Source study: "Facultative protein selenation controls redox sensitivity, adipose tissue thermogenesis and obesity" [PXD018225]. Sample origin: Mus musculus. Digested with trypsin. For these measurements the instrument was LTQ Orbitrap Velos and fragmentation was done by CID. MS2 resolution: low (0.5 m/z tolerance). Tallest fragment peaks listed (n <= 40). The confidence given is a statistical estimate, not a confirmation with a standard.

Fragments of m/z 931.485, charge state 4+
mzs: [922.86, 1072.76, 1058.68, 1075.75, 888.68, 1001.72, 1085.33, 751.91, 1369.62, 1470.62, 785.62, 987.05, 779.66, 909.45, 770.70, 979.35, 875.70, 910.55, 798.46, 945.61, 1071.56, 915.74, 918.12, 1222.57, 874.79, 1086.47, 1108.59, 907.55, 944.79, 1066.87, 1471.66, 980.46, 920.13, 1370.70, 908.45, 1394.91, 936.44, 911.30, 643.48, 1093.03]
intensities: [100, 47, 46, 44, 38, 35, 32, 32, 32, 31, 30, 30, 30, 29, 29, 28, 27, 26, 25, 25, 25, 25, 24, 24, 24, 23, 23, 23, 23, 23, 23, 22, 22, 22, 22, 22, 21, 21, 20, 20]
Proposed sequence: C(+125.05)VIK(+229.16)HPNGTQETILLNHTFNETQIEWFR (confidence 90%)
Monoisotopic mass: 3721.8878 Da
Matched intensity: 51%
Cleavages seen: 11 of 27
Protein match: Aconitate hydratase, mitochondrial (Aco2, Q99KI0)
Position in protein: 740-767
Organism: Mus musculus
Observed mass: 3721.911 Da
Assigned peaks:
751.91,b17+++
785.62,b18+++
798.46,b4
888.68,b13++
907.55,a5
915.74,b21+++
918.12,y14++
936.44,b14-NH3++ or b14-H2O++
944.79,b14++
979.35,y7
980.46,y7 13C
1001.72,b15++
1058.68,b16++
1072.76,b25+++ or y17-H2O++
1108.59,y8
1222.57,y9
1369.62,y10
1370.70,y10 13C
1394.91,y23++
1470.62,y11
1471.66,y11 13C